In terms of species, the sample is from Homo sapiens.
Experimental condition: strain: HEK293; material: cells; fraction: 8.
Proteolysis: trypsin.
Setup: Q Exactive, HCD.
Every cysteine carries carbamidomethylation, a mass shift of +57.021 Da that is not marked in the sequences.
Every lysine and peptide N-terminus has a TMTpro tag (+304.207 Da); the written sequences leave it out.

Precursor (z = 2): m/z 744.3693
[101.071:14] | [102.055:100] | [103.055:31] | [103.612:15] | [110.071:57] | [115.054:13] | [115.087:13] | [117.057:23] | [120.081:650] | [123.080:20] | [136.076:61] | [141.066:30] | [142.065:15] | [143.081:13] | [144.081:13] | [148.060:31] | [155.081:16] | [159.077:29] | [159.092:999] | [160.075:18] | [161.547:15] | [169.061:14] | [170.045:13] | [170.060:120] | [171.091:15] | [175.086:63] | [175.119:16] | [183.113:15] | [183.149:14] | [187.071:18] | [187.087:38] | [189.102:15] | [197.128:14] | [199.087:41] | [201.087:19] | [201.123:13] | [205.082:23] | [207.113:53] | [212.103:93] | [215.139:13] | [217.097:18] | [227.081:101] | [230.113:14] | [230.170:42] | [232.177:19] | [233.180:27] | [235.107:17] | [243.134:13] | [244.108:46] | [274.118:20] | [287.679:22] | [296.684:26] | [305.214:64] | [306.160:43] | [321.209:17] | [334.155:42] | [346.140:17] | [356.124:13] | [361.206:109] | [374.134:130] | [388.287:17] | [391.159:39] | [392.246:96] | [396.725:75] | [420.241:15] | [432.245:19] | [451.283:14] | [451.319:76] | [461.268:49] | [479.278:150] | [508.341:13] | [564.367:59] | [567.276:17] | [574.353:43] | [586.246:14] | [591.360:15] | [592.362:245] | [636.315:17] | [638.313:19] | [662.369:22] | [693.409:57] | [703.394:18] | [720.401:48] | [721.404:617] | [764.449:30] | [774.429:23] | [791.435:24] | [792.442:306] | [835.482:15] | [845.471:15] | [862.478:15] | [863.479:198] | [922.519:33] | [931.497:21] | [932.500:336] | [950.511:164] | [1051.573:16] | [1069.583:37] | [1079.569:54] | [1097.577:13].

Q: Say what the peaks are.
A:
y1 148.060
y2 205.082
y3 391.159
b1 392.246
b2 479.278
b3 592.362
b4 721.404
b5 792.442
b6 863.479
b7 950.511
b8 1097.577
y2-H2O 187.071
b2-H2O 461.268
b3-H2O 574.353
b4-H2O 703.394
b5-H2O 774.429
b6-H2O 845.471
b7-H2O 932.500
b8-H2O 1079.569
a2 451.283
a3 564.367
a4 693.409
a5 764.449
a6 835.482
a7 922.519
a8 1069.583
int AA-CO 115.087
int AS-H2O 141.066
int AA 143.081
int AS 159.077
int SL-H2O 183.113
int EA 201.087
int SL 201.123
int SF-CO 207.113
int AAS-H2O 212.103
int LE-CO 215.139
int SF-H2O 217.097
int AAS 230.113
int SF 235.107
int LE 243.134
int WG 244.108
int FW-CO 306.160
int FW 334.155
imm. E 102.055
imm. F 120.081
imm. W 159.092
intact tag 305.214

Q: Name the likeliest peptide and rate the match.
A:
* SSLEAASFWGE (99%)

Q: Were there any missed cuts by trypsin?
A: None.

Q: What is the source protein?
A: Serine/threonine-protein kinase RIO2 (RIOK2, Q9BVS4), residues 542 to 552.